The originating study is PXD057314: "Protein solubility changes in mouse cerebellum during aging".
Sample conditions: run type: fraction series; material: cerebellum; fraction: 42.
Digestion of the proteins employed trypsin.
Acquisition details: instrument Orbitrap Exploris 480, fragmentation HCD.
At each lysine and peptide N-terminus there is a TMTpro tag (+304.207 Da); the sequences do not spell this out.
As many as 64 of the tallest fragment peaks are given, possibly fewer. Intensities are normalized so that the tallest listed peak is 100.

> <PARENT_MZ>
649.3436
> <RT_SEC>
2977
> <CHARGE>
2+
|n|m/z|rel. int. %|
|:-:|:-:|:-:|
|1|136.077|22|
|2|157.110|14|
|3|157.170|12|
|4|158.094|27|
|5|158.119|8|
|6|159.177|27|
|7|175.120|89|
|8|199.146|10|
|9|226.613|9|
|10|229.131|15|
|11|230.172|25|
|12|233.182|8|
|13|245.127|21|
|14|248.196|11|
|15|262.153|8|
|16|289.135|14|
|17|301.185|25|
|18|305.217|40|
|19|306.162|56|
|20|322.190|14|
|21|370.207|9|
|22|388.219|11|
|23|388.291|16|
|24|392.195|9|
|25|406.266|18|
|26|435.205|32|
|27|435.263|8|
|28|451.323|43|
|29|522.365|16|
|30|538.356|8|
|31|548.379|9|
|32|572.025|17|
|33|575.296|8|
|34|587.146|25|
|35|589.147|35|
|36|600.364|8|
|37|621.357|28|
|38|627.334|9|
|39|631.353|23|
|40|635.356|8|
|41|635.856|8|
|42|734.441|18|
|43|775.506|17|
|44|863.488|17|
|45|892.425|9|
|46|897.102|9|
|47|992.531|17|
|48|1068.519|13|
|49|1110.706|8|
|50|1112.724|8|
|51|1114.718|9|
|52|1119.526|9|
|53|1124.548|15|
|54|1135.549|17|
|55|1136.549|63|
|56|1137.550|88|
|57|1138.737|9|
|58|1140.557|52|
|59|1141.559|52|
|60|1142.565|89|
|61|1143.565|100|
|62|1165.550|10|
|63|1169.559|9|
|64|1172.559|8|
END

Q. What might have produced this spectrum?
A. TTNLEEMR [high, 99%]

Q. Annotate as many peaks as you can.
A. {"157.11": "y1-H2O", "158.09": "y1-NH3", "175.12": "y1", "289.14": "y2-NH3", "305.22": "cleaved tag", "306.16": "y2", "406.27": "b1", "435.21": "y3", "621.36": "b3", "734.44": "b4", "863.49": "b5", "892.43": "y7", "992.53": "b6"}